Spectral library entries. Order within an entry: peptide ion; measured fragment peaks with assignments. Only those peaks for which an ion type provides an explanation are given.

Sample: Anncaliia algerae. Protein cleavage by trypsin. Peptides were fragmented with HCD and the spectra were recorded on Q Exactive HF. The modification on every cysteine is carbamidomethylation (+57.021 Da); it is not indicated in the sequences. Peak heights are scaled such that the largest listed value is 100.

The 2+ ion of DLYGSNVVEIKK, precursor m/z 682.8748
[129.102,43] (y1-18)
[136.076,100] (immonium Y)
[147.112,16] (y1)
[201.123,97] (a2)
[229.118,30] (b2)
[275.207,11] (y2)
[388.292,8] (y3)
[392.177,9] (b3)
[517.332,10] (y4)
[568.818,19] (y10^2)
[616.403,10] (y5)
[916.541,12] (y8)
[973.567,34] (y9)
[1136.629,9] (y10)
Posterior probability: 0.99